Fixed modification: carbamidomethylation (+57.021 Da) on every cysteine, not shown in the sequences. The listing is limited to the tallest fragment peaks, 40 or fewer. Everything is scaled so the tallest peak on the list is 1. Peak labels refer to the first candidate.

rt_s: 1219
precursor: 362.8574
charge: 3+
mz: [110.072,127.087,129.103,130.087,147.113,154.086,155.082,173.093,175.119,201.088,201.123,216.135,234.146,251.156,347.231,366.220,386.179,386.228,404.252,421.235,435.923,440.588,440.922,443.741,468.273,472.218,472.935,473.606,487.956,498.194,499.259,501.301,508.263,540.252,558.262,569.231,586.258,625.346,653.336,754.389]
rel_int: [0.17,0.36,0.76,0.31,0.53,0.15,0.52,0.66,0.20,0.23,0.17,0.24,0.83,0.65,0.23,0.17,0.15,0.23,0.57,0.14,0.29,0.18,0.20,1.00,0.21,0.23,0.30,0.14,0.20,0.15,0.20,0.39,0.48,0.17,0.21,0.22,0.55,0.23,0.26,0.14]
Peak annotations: 147.113 is y1 +K, 234.146 is y2 +S, 347.231 is y3 +L, 404.252 is y4 +G, 501.301 is y5 +P, 251.156 is y5 2+, 386.228 is y7 2+ +RN, 443.741 is y8 2+ +D, 508.263 is y9 2+ +E, 201.088 is b2 +AE, 472.218 is b4 +DR, 586.258 is b5 +N, 129.103 is y1-H2O, 130.087 is y1-NH3, 216.135 is y2-H2O, 499.259 is y9-H2O 2+, 569.231 is b5-NH3, 173.093 is a2, 558.262 is a5, 127.087 is internal PG-CO, 155.082 is internal PG, 201.123 is internal LS, 386.179 is internal DRN
Interpretation: AEDRNPGLSK
P(correct): 0.99
Other candidates: none
Modifications: none | Molecular formula: C44H75N15O17 | Theoretical neutral mass: 1085.5465 Da | Precursor mass error: +3.5 ppm | Organism: Homo sapiens | Precursor neutral mass: 1085.550 Da

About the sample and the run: The sample originates from Homo sapiens. The experiment used HCD for fragmentation.